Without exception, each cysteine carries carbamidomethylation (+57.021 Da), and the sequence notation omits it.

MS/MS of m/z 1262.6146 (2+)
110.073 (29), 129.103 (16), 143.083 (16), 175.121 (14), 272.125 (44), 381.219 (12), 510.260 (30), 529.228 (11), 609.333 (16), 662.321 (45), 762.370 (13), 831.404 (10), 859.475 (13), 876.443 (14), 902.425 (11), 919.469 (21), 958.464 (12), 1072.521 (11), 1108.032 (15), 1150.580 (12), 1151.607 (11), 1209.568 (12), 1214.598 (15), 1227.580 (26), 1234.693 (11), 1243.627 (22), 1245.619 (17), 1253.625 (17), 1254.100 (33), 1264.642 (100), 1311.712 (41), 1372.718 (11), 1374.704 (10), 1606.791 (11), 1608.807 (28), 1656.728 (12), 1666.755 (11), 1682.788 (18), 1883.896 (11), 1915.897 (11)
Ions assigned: 381.219 -> y3 +AYK | 510.260 -> y4 +E | 609.333 -> y5 +V | 859.475 -> y7 +HL | 1374.704 -> y12 | 1682.788 -> y15 +GNH | 143.083 -> b2 +AA | 272.125 -> b3 +E | 1150.580 -> b11 | 1915.897 -> b18 | 958.464 -> b18++ | 1072.521 -> b20++ +VE | 1108.032 -> b21++ +A | 129.103 -> y1-H2O | 1243.627 -> y11-NH3 | 1253.625 -> precursor-H2O++ | 1254.100 -> precursor-NH3++ | 110.073 -> Imm-H
Interpretation: AAEIQESLGNHNDTANHLVEAYK
Probability: 0.90
Modified residues: none | Elemental formula: C107H166N32O39 | Calculated monoisotopic mass: 2523.1990 Da | Protein: Uncharacterized protein (CAALFM_CR01350CA, Q5A9E7) | Location: 64-86 | Taxon: Candida albicans | Stretches of unproven order: I4-L8, G9-H11, N12-N16, H17-L18, Y22-K23

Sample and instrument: Material from Candida albicans was analysed. The digesting enzyme was trypsin. Instrument: LTQ Orbitrap Elite (fragmentation by HCD).